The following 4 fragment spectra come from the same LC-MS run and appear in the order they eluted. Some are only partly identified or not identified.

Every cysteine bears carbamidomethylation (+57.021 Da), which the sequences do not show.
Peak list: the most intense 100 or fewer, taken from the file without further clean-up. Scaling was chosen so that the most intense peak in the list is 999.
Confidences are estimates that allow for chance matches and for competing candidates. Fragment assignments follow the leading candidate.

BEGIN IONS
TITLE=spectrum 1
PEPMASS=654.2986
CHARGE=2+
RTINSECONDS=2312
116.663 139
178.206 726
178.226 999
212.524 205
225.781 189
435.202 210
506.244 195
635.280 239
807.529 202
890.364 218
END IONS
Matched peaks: 435.202 y(3), 506.244 y(4), 635.280 y(5)
Proposed peptide: IDDSK[+114.0429]EAMER
Conf.: 90%
Formula: C51H86N16O22S
Protein: Transformer-2 protein homolog alpha (TRA2A, Q13595)
Residues the ladder does not order: I1-K5, M8-R10

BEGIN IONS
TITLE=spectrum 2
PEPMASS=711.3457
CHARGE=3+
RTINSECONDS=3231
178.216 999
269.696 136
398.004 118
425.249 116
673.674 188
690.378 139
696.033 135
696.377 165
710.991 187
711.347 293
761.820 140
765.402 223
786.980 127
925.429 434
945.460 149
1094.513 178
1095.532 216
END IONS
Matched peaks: 711.347 precursor+++, 765.402 y(6), 925.429 y(7), 945.460 y(16)++, 1094.513 b(11), 1095.532 y(9)
Proposed peptide: GGQGPRPNICGICGK[+114.0429]SFGR
Conf.: 90%
Formula: C87H142N32O27S2
Protein: Zinc finger protein 768 (ZNF768, Q9H5H4)
Residues the ladder does not order: G1-Q3, G4-C10, G14-R19

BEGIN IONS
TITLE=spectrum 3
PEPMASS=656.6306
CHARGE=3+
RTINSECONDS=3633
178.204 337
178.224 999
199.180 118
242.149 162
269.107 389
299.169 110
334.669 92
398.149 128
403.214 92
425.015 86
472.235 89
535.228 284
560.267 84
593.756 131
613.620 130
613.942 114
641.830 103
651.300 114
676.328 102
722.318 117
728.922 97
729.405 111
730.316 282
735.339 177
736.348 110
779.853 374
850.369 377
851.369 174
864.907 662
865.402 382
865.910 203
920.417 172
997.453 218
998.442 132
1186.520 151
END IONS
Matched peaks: 269.107 b(2), 398.149 b(3), 535.228 y(4), 735.339 y(6), 736.348 y(6) isotope, 850.369 y(7), 851.369 y(7) isotope, 997.453 y(8)
Proposed peptide: MHESMK[+114.0429]LFDSICNNK
Conf.: 90%
Formula: C81H130N24O27S3
Residues the ladder does not order: M1-H2, S4-L7, S10-I11, C12-K15

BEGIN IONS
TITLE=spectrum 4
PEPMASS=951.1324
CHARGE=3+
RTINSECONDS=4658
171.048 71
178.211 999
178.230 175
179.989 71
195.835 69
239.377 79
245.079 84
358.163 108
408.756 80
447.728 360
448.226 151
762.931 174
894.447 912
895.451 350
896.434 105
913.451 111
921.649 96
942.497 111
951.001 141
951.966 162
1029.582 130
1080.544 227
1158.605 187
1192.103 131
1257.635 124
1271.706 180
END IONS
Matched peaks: 358.163 EDL internal, 447.728 y(8)++, 448.226 y(8)++ isotope, 894.447 y(8), 895.451 y(8) isotope, 942.497 b(8), 1080.544 y(10)
Proposed peptide: DAETGK[+114.0429]ILWQGTEDLSVPGVEHEAR
Conf.: 60%

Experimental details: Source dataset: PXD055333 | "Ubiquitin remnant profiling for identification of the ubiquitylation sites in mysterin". Biological source: Homo sapiens. Experimental condition: strain: HEK293T; material: cells; extract: K-ε-GG ubiquitin remnant peptide enrichment. Protease: trypsin. How were the spectra acquired? On Orbitrap Fusion Lumos, using HCD.